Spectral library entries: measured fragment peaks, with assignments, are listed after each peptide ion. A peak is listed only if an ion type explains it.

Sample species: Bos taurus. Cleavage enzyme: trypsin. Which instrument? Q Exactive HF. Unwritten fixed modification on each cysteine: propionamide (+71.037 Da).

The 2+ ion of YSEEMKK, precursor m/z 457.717
```text
{84.04, 3} <imm(E-18)>
{84.08, 16} <imm(K-17)>
{102.05, 5} <imm(E)>
{129.10, 23} <y1-18>
{130.09, 6} <y1-17>
{136.08, 100} <imm(Y)>
{147.11, 21} <y1>
{223.11, 21} <a2>
{233.09, 5} <b2-18>
{251.10, 7} <b2>
{275.21, 5} <y2>
{346.12, 4} <internal-SEE>
{406.25, 6} <y3>
{535.29, 7} <y4>
{664.33, 8} <y5>
{751.36, 18} <y6>
```
Chance of being right: 99%